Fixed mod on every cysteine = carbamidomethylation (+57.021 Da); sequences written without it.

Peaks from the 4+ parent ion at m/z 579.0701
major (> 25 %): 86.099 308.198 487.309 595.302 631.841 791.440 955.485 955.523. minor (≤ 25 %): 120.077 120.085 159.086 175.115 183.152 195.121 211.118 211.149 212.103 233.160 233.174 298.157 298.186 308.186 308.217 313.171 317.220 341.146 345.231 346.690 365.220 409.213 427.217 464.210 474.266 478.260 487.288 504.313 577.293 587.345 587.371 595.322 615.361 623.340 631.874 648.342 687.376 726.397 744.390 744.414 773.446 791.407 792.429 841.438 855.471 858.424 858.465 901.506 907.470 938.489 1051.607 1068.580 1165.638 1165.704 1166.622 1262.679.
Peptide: FIPLSEPAPVPPIPNEQQLAR
P(correct): 90%
Elemental formula: C107H169N27O30
Precursor error: -0.7 ppm
Intensity explained: 40%
Bonds covered: 8 of 20
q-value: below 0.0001
From protein: COP9 signalosome complex subunit 8 (COPS8, Q99627)
Location: 179-199
Protein's organism: Homo sapiens
Assignments: [(86.099, "imm L/I"), (308.186, "y5(2+)"), (308.198, "int PPI"), (341.146, "int PNE"), (365.220, "int PAPV"), (478.260, "y8(2+)"), (615.361, "y5"), (623.340, "y11-NH3(2+)"), (631.841, "y11(2+)"), (648.342, "int PPIPNE"), (687.376, "b6"), (726.397, "y6-H2O"), (744.390, "y6"), (855.471, "b8"), (955.485, "y8"), (1068.580, "y9"), (1165.638, "y10"), (1262.679, "y11")]

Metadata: The biological source of the sample is Homo sapiens. The sample: material: induced pluripotent stem cells; strain: 32R1-P32. Cleaved with trypsin. Note that the instrument was TripleTOF 5600.